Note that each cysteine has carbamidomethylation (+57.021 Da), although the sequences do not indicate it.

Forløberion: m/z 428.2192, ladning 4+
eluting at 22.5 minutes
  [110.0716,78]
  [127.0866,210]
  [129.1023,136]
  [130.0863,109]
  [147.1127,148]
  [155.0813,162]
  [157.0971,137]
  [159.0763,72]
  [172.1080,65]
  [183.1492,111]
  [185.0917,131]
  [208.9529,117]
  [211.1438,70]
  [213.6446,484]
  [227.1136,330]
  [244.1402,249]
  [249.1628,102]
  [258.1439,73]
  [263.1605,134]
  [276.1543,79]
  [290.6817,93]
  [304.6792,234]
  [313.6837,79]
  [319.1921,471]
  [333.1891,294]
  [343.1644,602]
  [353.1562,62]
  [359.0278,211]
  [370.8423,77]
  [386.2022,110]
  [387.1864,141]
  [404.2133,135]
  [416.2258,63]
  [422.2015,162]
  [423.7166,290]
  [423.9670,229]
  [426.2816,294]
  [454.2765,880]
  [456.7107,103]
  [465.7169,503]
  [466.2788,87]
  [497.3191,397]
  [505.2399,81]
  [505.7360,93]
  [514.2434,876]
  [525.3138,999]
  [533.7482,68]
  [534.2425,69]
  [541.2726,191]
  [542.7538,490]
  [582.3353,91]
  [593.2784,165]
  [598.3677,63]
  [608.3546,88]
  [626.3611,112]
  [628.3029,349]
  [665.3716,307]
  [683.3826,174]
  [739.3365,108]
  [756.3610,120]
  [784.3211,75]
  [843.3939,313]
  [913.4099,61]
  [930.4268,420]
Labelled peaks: 147.1127 [y1+ +K], 276.1543 [y2+ +E], 404.2133 [y3+ +Q], 541.2726 [y4+ +H], 628.3029 [y5+ +S], 756.3610 [y6+ +Q], 843.3939 [y7+ +S], 422.2015 [y7++], 930.4268 [y8+ +S], 465.7169 [y8++], 514.2434 [y9++ +P], 343.1644 [y9+++], 542.7538 [y10++ +G], 593.2784 [y11++ +T], 244.1402 [b2+ +SR], 454.2765 [b4+ +PL], 525.3138 [b5+ +A], 263.1605 [b5++], 626.3611 [b6+ +T], 313.6837 [b6++], 683.3826 [b7+ +G], 129.1023 [y1-H2O+], 130.0863 [y1-NH3+], 258.1439 [y2-H2O+], 386.2022 [y3-H2O+], 387.1864 [y3-NH3+], 739.3365 [y6-NH3+], 456.7107 [y8-H2O++], 505.2399 [y9-H2O++], 533.7482 [y10-H2O++], 534.2425 [y10-NH3++], 227.1136 [b2-NH3+], 608.3546 [b6-H2O+], 304.6792 [b6-H2O++], 665.3716 [b7-H2O+], 333.1891 [b7-H2O++], 426.2816 [a4+], 497.3191 [a5+], 598.3677 [a6+], 423.7166 [parent-H2O++++], 423.9670 [parent-NH3++++], 127.0866 [internal-GP-CO], 155.0813 [internal-GP], 157.0971 [internal-PS-CO], 159.0763 [internal-TG], 183.1492 [internal-PL-CO], 185.0917 [internal-PS], 211.1438 [internal-PL], 353.1562 [internal-QSH], 110.0716 [H immonium]
Sequence: SRPLATGPSSQSHQEK
How sure: very high, 99%
Modified residues: none
Precursor mass error: -0.9 ppm
Share of listed intensity explained: 85%
Bonds covered: 13 of 15
From protein: BRCA1-A complex subunit RAP80 (UIMC1, Q96RL1)
Organism: Homo sapiens
Neutral mass: 1708.848 Da

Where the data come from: Sample species: Homo sapiens. Proteins were cut into peptides with trypsin. MS2 fragmentation method: HCD.